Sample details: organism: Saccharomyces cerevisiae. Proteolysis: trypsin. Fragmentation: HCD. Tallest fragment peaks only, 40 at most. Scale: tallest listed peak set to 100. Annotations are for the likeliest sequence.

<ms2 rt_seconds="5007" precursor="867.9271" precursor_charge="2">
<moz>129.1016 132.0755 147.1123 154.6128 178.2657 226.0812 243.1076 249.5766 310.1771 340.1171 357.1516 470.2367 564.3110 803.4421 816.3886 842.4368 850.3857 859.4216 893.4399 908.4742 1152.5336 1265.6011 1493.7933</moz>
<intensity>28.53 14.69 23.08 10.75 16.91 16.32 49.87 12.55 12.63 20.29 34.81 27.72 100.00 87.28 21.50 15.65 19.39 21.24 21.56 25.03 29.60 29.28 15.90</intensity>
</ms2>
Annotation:
147.11 → y1 +K
310.18 → y2 +Y
908.47 → y7
1152.53 → y9 +ED
1265.60 → y10 +L
243.11 → b2 +NQ
357.15 → b3 +N
470.24 → b4 +L
129.10 → y1-H2O
226.08 → b2-NH3
859.42 → precursor-NH3 2+
Possible peptides:
1) NQNLLEDHSFINYK [0.99]
Precursor error: +1.4 ppm | Share of listed intensity explained: 46% | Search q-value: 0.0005 | Observed mass: 1733.840 Da | Specificity: one end was not made by the enzyme | Residues whose order the peaks leave open: N1-Q2, E6-D7, H8-N12